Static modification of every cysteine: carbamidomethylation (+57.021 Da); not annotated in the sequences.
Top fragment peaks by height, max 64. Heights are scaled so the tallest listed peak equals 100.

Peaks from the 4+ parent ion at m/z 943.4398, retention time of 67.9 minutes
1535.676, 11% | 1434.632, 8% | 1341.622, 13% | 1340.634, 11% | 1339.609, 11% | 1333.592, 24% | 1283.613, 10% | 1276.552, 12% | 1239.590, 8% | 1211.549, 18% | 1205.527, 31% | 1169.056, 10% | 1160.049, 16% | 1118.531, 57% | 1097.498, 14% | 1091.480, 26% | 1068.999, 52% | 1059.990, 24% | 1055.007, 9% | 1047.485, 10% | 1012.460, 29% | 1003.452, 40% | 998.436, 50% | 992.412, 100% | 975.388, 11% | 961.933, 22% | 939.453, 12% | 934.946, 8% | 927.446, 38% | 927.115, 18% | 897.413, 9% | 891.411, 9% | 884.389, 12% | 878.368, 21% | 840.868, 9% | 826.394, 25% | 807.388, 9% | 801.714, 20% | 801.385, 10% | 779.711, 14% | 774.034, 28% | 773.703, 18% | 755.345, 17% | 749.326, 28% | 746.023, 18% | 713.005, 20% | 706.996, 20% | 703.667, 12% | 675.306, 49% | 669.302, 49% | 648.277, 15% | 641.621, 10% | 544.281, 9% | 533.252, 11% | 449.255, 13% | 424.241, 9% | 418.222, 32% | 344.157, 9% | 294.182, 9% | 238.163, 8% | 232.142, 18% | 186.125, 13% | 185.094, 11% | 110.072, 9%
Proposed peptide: TPLHYAAANCHFHCIETLVTTGANVNETDDWGR (0.99)
Mods: only the fixed ones
Explained intensity: 67%
Bond coverage: 20 of 32
Protein match: Serine/threonine-protein phosphatase 6 regulatory ankyrin repeat subunit B (ANKRD44, Q8N8A2)
Residues: 440-472
Taxon: Homo sapiens
Annotated peaks: [(110.072, "immonium H"), (232.142, "y2+"), (294.182, "b3-H2O+"), (344.157, "int TGAN"), (418.222, "y3+"), (449.255, "b4+"), (533.252, "y4+"), (641.621, "b16+++"), (648.277, "y5+"), (675.306, "b17+++"), (713.005, "b18+++"), (746.023, "b19+++"), (749.326, "y6+"), (779.711, "b20+++"), (840.868, "b14++"), (878.368, "y7+"), (891.411, "y23+++"), (897.413, "b15++"), (927.115, "b25+++"), (927.446, "b25+++ 13C"), (961.933, "b16++"), (975.388, "y8-NH3+"), (992.412, "y8+"), (1003.452, "b17-H2O++"), (1012.460, "b17++"), (1059.990, "b18-H2O++"), (1068.999, "b18++"), (1091.480, "y9+"), (1118.531, "b19++"), (1160.049, "b20-H2O++"), (1169.056, "b20++"), (1205.527, "y10+"), (1239.590, "b22-NH3++"), (1276.552, "y11+"), (1283.613, "b23++"), (1333.592, "y12+"), (1340.634, "b24++"), (1434.632, "y13+"), (1535.676, "y14+")]

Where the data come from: Species: Homo sapiens. Experimental condition: extract: whole proteome; method: triplex SILAC (light/medium/heavy), basic reversed-phase fractionation, Q Exactive; silac mix: light DMSO, medium lenalidomide 1 uM, heavy lenalidomide 10 uM; fraction: 17. The protein sample was treated with trypsin for digestion. Fragmentation was done with HCD.